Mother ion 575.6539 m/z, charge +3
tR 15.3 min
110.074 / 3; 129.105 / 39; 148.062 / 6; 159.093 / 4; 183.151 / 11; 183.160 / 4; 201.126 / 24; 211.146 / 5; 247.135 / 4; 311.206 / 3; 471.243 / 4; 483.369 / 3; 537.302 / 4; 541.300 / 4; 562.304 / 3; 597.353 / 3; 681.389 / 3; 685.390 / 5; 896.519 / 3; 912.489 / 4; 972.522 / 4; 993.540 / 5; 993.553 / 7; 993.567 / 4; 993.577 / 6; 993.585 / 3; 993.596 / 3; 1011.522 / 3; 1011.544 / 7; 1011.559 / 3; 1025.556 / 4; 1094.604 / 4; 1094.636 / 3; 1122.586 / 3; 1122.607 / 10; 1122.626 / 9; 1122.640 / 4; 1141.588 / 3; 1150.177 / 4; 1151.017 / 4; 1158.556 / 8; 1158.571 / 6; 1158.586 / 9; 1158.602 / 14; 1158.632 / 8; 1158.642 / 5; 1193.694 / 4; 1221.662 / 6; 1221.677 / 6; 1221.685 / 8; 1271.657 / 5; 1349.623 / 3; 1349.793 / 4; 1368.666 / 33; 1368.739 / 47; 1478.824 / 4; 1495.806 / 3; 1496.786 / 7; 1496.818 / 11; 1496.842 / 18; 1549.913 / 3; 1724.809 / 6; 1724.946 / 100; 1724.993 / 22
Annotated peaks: 148.062 y1 +E | 247.135 y2 +V | 972.522 y8 | 1158.586 y9 +W | 1271.657 y10 +I | 1368.739 y11 +P | 1496.818 y12 +K | 1221.677 b10 | 1349.793 b11 +K | 1478.824 b12 +E | 1141.588 y9-NH3 | 201.126 a2 | 1193.694 a10 | 1724.946 precursor | 471.243 int(WQR) | 541.300 int(PSKEV) | 681.389 int(PIWQR) | 159.093 immonium W
Proposed sequence: DIKPIWQRPSKEVE
ID confidence: 99%
Mods: none
Monoisotopic mass: 1723.9257 Da
Precursor mass error: +8.2 ppm
Matched intensity: 43%
Backbone bonds with an ion: 9 of 13
Organism: Homo sapiens
Precursor neutral mass: 1723.940 Da
Stretches of unproven order: D1-I2, Q7-S10

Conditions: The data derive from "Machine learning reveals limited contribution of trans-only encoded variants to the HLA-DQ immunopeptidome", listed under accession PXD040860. The sample under study is from Homo sapiens. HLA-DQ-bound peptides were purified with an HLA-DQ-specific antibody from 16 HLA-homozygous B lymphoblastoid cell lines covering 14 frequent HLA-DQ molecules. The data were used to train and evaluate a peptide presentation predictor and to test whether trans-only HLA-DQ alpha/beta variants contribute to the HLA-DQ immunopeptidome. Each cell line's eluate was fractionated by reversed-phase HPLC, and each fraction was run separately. Experimental condition: run type: fraction series; strain: IHW09100; material: HLA-homozygous B lymphoblastoid cells; medium: RPMI with 15% fetal bovine serum and sodium pyruvate; extract: HLA-DQ-bound peptides (SPVL3 antibody affinity eluate); fraction: RP-HPLC fraction 19. Protease treatment was omitted before the peptides were measured. Acquisition instrument: TripleTOF 5600.